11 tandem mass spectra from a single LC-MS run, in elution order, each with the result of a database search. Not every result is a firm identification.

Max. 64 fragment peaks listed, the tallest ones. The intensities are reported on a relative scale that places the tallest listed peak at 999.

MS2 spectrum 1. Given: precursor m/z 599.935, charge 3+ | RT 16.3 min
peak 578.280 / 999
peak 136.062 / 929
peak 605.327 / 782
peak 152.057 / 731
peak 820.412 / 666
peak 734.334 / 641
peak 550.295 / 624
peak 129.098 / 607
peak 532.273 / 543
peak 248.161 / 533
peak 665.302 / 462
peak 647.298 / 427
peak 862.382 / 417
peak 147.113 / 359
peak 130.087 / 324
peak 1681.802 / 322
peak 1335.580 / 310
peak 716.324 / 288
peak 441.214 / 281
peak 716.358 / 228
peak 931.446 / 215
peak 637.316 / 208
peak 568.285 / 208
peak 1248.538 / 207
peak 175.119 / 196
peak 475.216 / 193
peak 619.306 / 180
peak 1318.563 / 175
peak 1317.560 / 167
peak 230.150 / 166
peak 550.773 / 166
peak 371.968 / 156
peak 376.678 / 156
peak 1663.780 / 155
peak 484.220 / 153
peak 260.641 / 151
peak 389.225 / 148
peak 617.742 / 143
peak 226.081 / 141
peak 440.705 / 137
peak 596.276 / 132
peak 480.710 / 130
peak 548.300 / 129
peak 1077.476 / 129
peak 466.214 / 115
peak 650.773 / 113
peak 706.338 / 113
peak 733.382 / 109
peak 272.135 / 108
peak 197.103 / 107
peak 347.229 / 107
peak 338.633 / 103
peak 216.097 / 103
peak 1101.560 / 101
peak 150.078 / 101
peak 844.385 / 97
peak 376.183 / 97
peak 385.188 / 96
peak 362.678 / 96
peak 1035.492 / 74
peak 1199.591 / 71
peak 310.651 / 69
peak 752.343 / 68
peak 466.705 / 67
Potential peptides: {"GRASS[+79.9663]HSSQSQGGGSVTK": "low", "GRAS[+79.9663]SHSSQSQGGGSVTK": "low"}
The fragments leave the site open.
Protein match: Prelamin-A/C (Lmna, P48678) | Location: 400-417
Fragment matches under the best match: 130.087 = y1-17 | 147.113 = y1 | 197.103 = b2-17 | 216.097 = int(SQ) | 230.150 = y2-18 | 248.161 = y2 | 338.633 = b6^2+ | 347.229 = y3 | 376.678 = b8-98^2+ | 440.705 = b9-98^2+ | 441.214 = b5-98 | 484.220 = b10-98^2+ | 548.300 = y6 | 578.280 = b6-98 | 605.327 = y7 | 665.302 = b7-98 | 716.358 = y8-17 | 733.382 = y8 | 752.343 = b8-98 | 820.412 = y9 | 862.382 = y17-17^2+ | 931.446 = y10-17 | 1035.492 = y11

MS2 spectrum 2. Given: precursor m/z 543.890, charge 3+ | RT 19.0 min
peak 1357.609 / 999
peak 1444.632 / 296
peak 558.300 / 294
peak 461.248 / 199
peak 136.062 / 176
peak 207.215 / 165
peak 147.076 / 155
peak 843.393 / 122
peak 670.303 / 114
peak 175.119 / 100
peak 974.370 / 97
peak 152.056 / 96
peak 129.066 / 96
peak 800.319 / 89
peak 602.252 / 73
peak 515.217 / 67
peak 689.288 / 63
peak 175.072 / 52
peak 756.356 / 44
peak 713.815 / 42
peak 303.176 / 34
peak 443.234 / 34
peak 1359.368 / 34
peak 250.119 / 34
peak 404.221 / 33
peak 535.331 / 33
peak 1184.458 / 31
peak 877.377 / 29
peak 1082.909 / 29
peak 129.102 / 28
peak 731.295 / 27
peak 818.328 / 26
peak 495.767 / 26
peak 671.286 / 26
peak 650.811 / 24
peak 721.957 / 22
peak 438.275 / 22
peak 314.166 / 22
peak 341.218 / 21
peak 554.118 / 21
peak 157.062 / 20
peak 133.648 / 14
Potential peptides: {"SSGGREDSES[+79.9663]PGTQR": "high"}
PTMs: phosphorylation on S10 | Elemental formula: C58H97N22O31P | Monoisotopic mass: 1628.6428 Da | Bonds covered: 8 of 14 | Protein match: Jupiter microtubule associated homolog 1 (Jpt1, P97825) | Location: 70-84
Fragment matches: 147.076 = a2 | 157.062 = b2-18 | 175.072 = b2 | 175.119 = y1 | 303.176 = y2 | 314.166 = y6-98^2+ | 404.221 = y3 | 443.234 = y4-18 | 461.248 = y4 | 558.300 = y5 | 671.286 = y11^2+ | 689.288 = b7 | 756.356 = y7-98 | 843.393 = y8-98 | 974.370 = b10-98 | 1357.609 = y13-98 | 1444.632 = y14-98

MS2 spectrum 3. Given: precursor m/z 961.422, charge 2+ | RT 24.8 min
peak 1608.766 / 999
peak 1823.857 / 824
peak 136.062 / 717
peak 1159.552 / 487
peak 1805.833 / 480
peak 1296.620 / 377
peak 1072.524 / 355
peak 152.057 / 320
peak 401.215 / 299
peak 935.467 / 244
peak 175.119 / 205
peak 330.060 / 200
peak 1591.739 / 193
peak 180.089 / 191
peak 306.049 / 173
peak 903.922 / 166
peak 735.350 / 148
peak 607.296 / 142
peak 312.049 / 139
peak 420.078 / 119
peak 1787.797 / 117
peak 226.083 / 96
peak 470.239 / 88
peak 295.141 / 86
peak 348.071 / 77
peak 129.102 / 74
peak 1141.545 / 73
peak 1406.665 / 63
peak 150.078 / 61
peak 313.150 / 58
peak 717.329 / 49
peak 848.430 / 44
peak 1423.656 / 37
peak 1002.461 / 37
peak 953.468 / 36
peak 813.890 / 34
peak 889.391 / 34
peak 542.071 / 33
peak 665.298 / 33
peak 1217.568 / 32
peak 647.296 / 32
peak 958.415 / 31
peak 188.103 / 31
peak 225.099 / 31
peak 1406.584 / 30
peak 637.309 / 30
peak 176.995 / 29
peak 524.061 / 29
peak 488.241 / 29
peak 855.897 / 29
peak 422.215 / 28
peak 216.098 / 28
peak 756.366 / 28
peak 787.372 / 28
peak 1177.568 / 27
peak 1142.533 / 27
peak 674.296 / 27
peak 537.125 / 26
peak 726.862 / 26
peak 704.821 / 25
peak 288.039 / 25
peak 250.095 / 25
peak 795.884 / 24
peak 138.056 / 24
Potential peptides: {"NTPSQHSHSIQHS[+79.9663]PER": "high"}
PTMs: phosphorylation on S13 | Elemental formula: C75H117N28O30P | Monoisotopic mass: 1920.8228 Da | Bonds covered: 7 of 15 | Protein match: Bcl-2-associated transcription factor 1 (Bclaf1, Q8K019) | Location: 255-270
Fragment matches: 175.119 = y1 | 188.103 = a2 | 216.098 = b2 | 225.099 = int(HS) | 295.141 = b3-18 | 313.150 = b3 | 401.215 = y3 | 470.239 = y4-98 | 607.296 = y5-98 | 637.309 = a6 | 647.296 = b6-18 | 665.298 = b6 | 674.296 = int(PSQHSH) | 735.350 = y6-98 | 756.366 = y13-98^2+ | 848.430 = y7-98 | 889.391 = b8 | 935.467 = y8-98 | 958.415 = b9-18 | 1072.524 = y9-98 | 1159.552 = y10-98 | 1217.568 = b11 | 1296.620 = y11-98 | 1423.656 = b13-98 | 1608.766 = y14-98

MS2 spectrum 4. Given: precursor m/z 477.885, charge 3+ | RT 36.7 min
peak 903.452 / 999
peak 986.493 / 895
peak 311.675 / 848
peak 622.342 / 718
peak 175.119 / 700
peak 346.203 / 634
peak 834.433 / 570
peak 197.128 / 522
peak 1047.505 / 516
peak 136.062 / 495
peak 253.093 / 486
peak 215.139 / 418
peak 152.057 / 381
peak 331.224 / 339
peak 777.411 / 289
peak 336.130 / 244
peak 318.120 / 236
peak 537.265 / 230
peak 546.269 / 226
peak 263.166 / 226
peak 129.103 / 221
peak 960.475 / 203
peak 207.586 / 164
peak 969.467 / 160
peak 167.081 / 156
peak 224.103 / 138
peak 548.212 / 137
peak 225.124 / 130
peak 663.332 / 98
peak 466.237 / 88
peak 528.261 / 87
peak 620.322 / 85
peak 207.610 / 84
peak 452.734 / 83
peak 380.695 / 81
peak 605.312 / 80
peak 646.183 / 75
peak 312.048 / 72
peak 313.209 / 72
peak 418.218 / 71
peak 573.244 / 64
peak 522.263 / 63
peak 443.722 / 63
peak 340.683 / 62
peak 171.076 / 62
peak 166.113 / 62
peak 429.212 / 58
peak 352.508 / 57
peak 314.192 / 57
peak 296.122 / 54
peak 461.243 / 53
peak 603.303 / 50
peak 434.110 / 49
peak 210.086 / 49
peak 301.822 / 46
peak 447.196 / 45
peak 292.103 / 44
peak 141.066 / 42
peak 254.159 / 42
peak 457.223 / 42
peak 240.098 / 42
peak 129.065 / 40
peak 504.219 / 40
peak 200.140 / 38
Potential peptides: {"ELS[+79.9663]TSGPPHDRR": "medium", "ELST[+79.9663]SGPPHDRR": "very low", "ELSTS[+79.9663]GPPHDRR": "very low"}
The fragments leave the site open.
Protein match: Interferon-induced, double-stranded RNA-activated protein kinase (Eif2ak2, Q03963) | Location: 28-39
Fragment matches under the best match: 166.113 = y2^2+ | 175.119 = y1 | 215.139 = a2 | 225.124 = b2-18 | 313.209 = y2-18 | 314.192 = y2-17 | 331.224 = y2 | 340.683 = y5^2+ | 380.695 = y6-17^2+ | 447.196 = int(PPHD) | 546.269 = y10-98^2+ | 603.303 = int(PPHDR) | 663.332 = y5-17 | 777.411 = y6 | 834.433 = y7 | 903.452 = y8-18

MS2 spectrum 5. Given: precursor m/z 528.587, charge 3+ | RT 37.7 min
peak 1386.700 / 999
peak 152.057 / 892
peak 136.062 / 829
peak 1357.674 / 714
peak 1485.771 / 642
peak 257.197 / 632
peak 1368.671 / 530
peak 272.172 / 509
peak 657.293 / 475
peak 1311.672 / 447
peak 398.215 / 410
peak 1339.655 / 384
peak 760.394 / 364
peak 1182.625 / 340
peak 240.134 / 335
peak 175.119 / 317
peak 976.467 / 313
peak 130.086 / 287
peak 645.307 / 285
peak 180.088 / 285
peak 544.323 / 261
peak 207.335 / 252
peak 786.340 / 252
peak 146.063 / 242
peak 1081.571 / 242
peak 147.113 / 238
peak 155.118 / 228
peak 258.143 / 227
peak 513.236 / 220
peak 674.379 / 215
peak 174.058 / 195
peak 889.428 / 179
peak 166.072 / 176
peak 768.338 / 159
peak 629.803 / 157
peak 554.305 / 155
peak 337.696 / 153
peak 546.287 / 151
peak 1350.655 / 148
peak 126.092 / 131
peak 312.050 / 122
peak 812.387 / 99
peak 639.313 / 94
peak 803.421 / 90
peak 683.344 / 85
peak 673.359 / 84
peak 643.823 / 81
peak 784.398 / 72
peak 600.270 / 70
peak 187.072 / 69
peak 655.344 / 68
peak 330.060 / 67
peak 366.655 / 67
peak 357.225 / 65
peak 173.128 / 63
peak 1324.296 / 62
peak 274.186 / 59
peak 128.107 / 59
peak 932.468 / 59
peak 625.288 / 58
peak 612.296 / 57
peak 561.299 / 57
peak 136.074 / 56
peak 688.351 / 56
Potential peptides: {"VTRS[+79.9663]QEELREEK": "fairly high", "VT[+79.9663]RSQEELREEK": "very low"}
The fragments leave the site open.
PTMs: phosphorylation on S4 | Elemental formula: C61H107N20O27P | Monoisotopic mass: 1582.7352 Da | Bonds covered: 6 of 11 | Protein match: Afadin (Afdn, Q9QZQ1) | Location: 1272-1283
Fragment matches under the best match: 130.086 = y1-17 | 147.113 = y1 | 173.128 = a2 | 258.143 = y2-18 | 337.696 = y5^2+ | 357.225 = b3 | 554.305 = b5-98 | 561.299 = y4 | 674.379 = y5 | 683.344 = b6-98 | 803.421 = y6 | 812.387 = b7-98 | 932.468 = y7 | 1081.571 = b9-98 | 1339.655 = b11-98 | 1386.700 = y11-98

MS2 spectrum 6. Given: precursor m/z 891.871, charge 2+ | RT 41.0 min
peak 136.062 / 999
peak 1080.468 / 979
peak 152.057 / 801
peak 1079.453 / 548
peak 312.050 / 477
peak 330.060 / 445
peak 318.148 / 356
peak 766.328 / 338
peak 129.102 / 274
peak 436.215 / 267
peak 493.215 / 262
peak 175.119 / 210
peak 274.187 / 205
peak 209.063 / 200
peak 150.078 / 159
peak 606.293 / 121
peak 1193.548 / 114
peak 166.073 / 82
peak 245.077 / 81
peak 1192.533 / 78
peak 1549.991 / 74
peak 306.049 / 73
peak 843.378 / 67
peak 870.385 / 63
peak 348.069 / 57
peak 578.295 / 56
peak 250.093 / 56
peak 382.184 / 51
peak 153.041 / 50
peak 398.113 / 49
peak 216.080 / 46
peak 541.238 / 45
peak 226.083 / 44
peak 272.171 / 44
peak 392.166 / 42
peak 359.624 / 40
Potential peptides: {"T[+79.9663]GSHQIPTDSQDSSSR": "low", "TGS[+79.9663]HQIPTDSQDSSSR": "very low"}
The fragments leave the site open.
Protein match: A-kinase anchor protein 10, mitochondrial (Akap10, O88845) | Location: 255-270
Fragment matches under the best match: 175.119 = y1 | 436.215 = y4 | 493.215 = b5-98 | 606.293 = b6-98 | 766.328 = y7 | 1079.453 = y10 | 1192.533 = y11

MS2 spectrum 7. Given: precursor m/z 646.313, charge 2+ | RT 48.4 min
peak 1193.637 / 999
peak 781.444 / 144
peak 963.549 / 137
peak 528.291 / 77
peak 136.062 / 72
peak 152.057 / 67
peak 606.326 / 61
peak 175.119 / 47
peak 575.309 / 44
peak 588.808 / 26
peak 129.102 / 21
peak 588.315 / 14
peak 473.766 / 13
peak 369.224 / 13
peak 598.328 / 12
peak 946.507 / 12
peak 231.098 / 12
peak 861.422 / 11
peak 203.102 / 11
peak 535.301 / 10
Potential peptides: {"TELS[+79.9663]PRPGAAGR": "fairly high"}
PTMs: phosphorylation on S4 | Elemental formula: C50H87N18O20P | Monoisotopic mass: 1290.6082 Da | Bonds covered: 4 of 11 | Protein match: Translation initiation factor eIF2B subunit delta (Eif2b4, Q61749) | Location: 18-29
Fragment matches: 175.119 = y1 | 203.102 = a2 | 231.098 = b2 | 528.291 = y6 | 781.444 = y8 | 963.549 = y10-98

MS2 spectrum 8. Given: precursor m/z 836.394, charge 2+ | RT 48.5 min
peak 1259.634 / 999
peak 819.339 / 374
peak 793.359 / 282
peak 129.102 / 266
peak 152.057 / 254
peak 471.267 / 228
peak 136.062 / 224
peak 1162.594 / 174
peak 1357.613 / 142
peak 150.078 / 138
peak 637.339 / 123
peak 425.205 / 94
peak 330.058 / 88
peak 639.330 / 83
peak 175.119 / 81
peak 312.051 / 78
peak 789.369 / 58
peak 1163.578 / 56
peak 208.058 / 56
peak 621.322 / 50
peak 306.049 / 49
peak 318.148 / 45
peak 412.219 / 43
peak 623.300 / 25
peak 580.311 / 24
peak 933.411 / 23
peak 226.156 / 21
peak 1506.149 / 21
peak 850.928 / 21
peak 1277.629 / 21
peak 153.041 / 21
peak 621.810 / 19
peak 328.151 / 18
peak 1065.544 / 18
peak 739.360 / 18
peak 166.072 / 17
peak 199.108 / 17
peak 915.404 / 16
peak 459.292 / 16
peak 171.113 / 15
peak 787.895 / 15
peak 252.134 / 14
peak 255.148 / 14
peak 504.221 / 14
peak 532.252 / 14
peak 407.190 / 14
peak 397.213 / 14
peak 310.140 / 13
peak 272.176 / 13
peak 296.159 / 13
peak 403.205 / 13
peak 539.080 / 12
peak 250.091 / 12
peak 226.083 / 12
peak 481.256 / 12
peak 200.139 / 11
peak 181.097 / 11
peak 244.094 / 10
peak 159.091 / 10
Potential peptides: {"DAKPPTEPTPS[+79.9663]PQAR": "fairly high"}
PTMs: phosphorylation on S11 | Elemental formula: C68H111N20O27P | Monoisotopic mass: 1670.7665 Da | Bonds covered: 5 of 14 | Protein match: P2Y purinoceptor 2 (P2ry2, P35383) | Location: 319-333
Fragment matches: 171.113 = int(PT-28) | 175.119 = y1 | 181.097 = int(PT-18) | 199.108 = int(PT) | 200.139 = int(AK) | 226.156 = int(KP) | 296.159 = int(PPT) | 310.140 = int(PTE-18) | 328.151 = int(PTE) | 412.219 = b4 | 425.205 = int(PPTE) | 471.267 = y4 | 623.300 = int(PPTEPT) | 637.339 = y6-98 | 739.360 = b7 | 819.339 = y7-17 | 915.404 = y8-18 | 933.411 = y8 | 1162.594 = y11-98 | 1259.634 = y12-98 | 1357.613 = y12

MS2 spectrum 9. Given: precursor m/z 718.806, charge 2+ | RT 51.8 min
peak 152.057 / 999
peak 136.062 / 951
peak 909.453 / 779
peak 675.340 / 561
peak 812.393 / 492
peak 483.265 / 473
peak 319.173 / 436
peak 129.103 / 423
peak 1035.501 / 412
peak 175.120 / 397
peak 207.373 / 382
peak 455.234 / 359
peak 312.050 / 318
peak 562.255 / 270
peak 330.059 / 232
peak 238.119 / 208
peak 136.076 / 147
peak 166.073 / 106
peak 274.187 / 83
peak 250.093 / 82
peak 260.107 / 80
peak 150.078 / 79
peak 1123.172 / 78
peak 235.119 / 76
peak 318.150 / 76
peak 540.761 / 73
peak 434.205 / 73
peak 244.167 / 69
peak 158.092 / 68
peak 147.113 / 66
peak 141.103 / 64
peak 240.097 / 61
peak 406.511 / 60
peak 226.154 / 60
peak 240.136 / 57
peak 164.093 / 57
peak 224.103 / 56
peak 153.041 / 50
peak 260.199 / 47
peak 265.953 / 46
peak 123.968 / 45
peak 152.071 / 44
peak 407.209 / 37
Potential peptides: {"VC[+57.0215]ST[+79.9663]PHIQDGSR": "medium", "VC[+57.0215]S[+79.9663]TPHIQDGSR": "very low"}
The fragments leave the site open.
Protein match: Rho GTPase-activating protein 6 (Arhgap6, O54834) | Location: 822-833
Fragment matches under the best match: 158.092 = y1-17 | 175.120 = y1 | 260.107 = b2 | 319.173 = y3 | 434.205 = y4 | 455.234 = y8^2+ | 562.255 = y5 | 675.340 = y6 | 812.393 = y7 | 909.453 = y8

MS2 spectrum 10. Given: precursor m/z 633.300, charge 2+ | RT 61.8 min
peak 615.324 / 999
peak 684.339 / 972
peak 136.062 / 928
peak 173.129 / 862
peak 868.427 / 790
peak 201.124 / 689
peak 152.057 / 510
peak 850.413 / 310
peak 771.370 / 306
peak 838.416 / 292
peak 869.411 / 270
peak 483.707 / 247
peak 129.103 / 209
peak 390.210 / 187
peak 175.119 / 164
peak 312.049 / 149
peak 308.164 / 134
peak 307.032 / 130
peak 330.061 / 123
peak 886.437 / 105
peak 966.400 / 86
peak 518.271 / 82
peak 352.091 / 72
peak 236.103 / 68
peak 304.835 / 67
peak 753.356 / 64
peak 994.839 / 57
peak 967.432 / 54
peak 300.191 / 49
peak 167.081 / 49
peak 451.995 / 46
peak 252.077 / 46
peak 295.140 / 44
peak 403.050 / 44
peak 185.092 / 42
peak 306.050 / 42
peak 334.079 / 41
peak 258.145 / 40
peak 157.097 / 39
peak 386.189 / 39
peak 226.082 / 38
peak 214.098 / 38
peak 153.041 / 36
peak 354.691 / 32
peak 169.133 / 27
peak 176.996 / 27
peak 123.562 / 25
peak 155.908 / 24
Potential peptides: {"SIVPSS[+79.9663]PQSQR": "fairly high"}
PTMs: phosphorylation on S6 | Elemental formula: C49H85N16O21P | Monoisotopic mass: 1264.5813 Da | Bonds covered: 6 of 10 | Protein match: Stromal interaction molecule 2 (Stim2, P83093) | Location: 518-528
Fragment matches: 157.097 = int(PS-28) | 167.081 = int(PS-18) | 173.129 = a2 | 175.119 = y1 | 185.092 = int(PS) | 201.124 = b2 | 300.191 = b3 | 308.164 = y5^2+ | 334.079 = int(PSS[+79.9663]-18) | 352.091 = int(PSS[+79.9663]) | 386.189 = y7-98^2+ | 390.210 = y3 | 483.707 = y8^2+ | 518.271 = y4 | 615.324 = y5 | 684.339 = y6-98 | 771.370 = y7-98 | 868.427 = y8-98 | 966.400 = y8

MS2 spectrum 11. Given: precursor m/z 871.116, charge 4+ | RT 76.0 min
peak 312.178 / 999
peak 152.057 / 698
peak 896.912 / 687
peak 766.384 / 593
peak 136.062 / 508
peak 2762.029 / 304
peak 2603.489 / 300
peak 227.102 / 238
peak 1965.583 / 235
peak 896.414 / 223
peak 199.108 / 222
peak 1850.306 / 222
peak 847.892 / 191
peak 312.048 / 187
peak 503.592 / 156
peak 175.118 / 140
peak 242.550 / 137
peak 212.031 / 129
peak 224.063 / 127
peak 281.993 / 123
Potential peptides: {"KGS[+79.9663]FNPGDASGPEAAGS[+79.9663]PPEEGGTSEAAPNKDHR": "very low", "KGSFNPGDAS[+79.9663]GPEAAGS[+79.9663]PPEEGGTSEAAPNKDHR": "very low", "KGS[+79.9663]FNPGDAS[+79.9663]GPEAAGSPPEEGGTSEAAPNKDHR": "very low"}
The fragments leave the site open.
Fragment matches under the best match: 175.118 = y1 | 312.178 = y2 | 766.384 = y6 | 847.892 = y16^2+ | 896.414 = y17^2+

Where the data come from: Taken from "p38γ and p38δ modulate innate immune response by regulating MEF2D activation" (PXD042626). Sample organism: Mus musculus. The study asks which substrates the alternative p38 kinases p38γ and p38δ phosphorylate in LPS-stimulated macrophages, using mice expressing kinase-inactive p38γ and lacking p38δ (KIKO), double knockout mice and wild type. Peritoneal macrophages, unstimulated or LPS-stimulated, were compared by phosphoproteomics in triplicate. Cleavage enzyme: trypsin. What were the spectra measured on? Q Exactive HF.